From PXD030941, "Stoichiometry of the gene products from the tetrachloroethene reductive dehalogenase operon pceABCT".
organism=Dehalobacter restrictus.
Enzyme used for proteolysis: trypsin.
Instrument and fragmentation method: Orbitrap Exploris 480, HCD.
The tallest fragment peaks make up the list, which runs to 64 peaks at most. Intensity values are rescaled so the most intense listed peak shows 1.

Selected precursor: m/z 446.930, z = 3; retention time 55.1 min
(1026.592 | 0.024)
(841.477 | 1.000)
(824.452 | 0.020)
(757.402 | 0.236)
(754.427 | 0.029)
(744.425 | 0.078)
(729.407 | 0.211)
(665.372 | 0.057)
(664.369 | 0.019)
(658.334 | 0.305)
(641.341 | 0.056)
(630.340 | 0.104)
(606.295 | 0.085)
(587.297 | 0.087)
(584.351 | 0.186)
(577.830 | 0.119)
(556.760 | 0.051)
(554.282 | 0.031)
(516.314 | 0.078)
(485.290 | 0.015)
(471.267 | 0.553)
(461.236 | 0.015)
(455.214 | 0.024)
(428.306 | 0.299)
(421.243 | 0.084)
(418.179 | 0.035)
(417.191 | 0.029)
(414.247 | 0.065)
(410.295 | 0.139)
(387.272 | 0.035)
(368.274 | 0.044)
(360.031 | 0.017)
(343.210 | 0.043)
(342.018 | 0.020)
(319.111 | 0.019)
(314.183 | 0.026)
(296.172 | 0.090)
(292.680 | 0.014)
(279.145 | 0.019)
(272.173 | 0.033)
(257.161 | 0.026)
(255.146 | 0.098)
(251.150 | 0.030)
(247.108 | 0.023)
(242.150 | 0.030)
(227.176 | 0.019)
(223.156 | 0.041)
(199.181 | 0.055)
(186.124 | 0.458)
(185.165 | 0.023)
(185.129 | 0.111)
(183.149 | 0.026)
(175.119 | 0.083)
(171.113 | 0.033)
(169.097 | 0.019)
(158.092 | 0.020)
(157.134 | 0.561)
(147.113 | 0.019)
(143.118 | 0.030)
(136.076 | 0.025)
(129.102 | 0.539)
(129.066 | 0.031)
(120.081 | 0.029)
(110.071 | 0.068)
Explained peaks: 175.119 = y1; 387.272 = y3; 516.314 = y4; 744.425 = y6; 841.477 = y7; 421.243 = y7++; 485.290 = y8++; 1026.592 = y9; 577.830 = y11++; 185.129 = b2; 242.150 = b3; 158.092 = y1-NH3; 824.452 = y7-NH3; 157.134 = a2; 257.161 = int AGK; 314.183 = int GAGK; 455.214 = int PLDE; 554.282 = int PLDEV
Peptide: ALGAGKPLDEVLR, very strong
Chemical formula: C59H103N17O18 | Calculated mass: 1337.7667 Da | Share of listed intensity explained: 35% | Backbone bonds with an ion: 9 of 12 | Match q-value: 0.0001 | Protein match: Glycerol-3-phosphate dehydrogenase [NAD(P)+] (gpsA, A0A857DIT5) | Location: 258-270 | Taxon: Dehalobacter restrictus | Precursor neutral mass: 1337.768 Da
Probable second peptide in the scan: RMEIGAVIGAAPR, charge 3, m/z 447.59; its peaks: 272.173 = y2; 343.210 = y3; 414.247 = y4; 417.191 = b3; 471.267 = y5; 584.351 = y6; 587.297 = b5; 658.334 = b6; 757.402 = b7